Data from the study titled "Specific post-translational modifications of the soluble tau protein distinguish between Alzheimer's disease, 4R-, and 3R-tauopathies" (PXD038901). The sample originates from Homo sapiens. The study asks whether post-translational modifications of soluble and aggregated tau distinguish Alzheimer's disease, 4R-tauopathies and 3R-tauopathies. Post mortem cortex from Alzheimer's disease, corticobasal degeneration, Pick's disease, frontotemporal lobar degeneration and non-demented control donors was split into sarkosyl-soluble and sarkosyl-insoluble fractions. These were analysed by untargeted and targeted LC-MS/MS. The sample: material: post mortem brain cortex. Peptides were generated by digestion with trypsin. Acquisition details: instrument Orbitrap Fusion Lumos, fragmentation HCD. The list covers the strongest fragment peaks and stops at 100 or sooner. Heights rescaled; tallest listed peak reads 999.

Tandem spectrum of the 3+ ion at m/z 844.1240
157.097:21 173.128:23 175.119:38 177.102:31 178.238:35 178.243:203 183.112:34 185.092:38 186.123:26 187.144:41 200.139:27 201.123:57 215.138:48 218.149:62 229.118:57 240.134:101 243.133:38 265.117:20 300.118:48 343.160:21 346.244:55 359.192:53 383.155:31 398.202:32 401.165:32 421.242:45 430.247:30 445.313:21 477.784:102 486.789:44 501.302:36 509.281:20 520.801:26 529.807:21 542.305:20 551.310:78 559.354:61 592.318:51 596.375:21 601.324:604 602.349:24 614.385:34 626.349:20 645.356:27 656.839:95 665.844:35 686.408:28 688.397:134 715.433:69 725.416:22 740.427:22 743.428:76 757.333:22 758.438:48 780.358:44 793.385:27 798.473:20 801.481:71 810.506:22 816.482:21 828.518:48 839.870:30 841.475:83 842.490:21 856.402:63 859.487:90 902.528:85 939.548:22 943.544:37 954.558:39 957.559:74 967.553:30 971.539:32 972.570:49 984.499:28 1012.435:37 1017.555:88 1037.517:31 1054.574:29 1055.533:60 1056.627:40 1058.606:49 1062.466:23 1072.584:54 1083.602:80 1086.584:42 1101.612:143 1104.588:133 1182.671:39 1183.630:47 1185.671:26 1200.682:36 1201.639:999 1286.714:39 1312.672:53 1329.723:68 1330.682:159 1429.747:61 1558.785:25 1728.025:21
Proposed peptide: (+43.01)-TLTGKTITLEVEPSDTIENVKAK
Confidence: highly likely
Could also be: none in contention
PTMs: carbamylation on the N-terminus | Elemental formula: C109H188N28O40 | Precursor mass error: -1.4 ppm | Explained intensity: 72% | Backbone bonds with an ion: 17 of 22 | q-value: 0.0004 | Residues whose order the peaks leave open: T1-T3, G4-T6, A22-K23
Marked peaks:
internal PS-CO 157.097
internal PS 185.092
internal GK 186.123
internal LT-CO 187.144
y2-H2O 200.139
y2-NH3 201.123
internal LT 215.138
y2 218.149
internal EV 229.118
b2-H2O 240.134
internal LE 243.133
internal PSD 300.118
internal ENV 343.160
y3 346.244
b3 359.192
b4-H2O 398.202
internal PSDT 401.165
b8-H2O 2+ 421.242
b8 2+ 430.247
y4 445.313
b9-H2O 2+ 477.784
b9 2+ 486.789
y9 2+ 509.281
b10-H2O 2+ 542.305
b10 2+ 551.310
y5 559.354
y11-H2O 2+ 592.318
y11 2+ 601.324
b6 645.356
y12-H2O 2+ 656.839
y12 2+ 665.844
y6 688.397
b7-H2O 740.427
b7 758.438
y7 801.481
b8-H2O 841.475
b8 859.487
y8 902.528
b9-H2O 954.558
b9 972.570
y9 1017.555
b10-H2O 1083.602
y20 2+ 1086.584
b10 1101.612
y10 1104.588
b11-H2O 1182.671
y11-H2O 1183.630
b11 1200.682
y11 1201.639
y12-H2O 1312.672
b12 1329.723
y12 1330.682
y13 1429.747
y14 1558.785